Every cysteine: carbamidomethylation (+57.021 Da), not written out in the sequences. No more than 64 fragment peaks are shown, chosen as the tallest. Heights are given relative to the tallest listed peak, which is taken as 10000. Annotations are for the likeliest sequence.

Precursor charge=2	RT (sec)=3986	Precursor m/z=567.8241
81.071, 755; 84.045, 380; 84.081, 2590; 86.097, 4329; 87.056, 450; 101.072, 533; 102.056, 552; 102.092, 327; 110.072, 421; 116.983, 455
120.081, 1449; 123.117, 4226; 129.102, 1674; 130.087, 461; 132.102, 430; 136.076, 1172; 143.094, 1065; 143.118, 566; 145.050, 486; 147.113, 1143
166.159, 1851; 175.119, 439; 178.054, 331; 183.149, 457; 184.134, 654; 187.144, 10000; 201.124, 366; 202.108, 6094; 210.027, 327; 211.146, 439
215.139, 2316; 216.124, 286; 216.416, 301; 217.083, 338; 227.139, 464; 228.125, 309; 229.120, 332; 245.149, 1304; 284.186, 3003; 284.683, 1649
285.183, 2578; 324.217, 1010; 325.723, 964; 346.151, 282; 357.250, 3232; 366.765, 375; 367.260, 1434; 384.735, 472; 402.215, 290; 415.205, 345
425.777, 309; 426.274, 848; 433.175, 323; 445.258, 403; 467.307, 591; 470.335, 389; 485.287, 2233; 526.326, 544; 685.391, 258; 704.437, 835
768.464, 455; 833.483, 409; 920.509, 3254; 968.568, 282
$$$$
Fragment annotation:
147.113 y1
357.250 y3
470.335 y4
704.437 y6
833.483 y7
920.509 y8
215.139 b2
129.102 y1-H2O
130.087 y1-NH3
187.144 a2
84.045 immonium E-H2O
84.081 immonium K-NH3
86.097 immonium L/I
102.056 immonium E
120.081 immonium F
Sequence: TLSESFLPIK
Probability correct: 99%
Chemical formula: C53H87N11O16 | Calculated monoisotopic mass: 1133.6332 Da | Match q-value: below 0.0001 | Protein match: Rieske (2Fe-2S) domain-containing protein (Esi_0120_0020, D7FIF7) | Residues: 132-141 | Organism: Ectocarpus siliculosus

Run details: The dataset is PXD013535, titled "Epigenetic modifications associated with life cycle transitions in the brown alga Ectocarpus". The sample was sourced from Ectocarpus siliculosus. The peptides result from digestion with trypsin. Spectra from Q Exactive HF-X, fragmentation method HCD.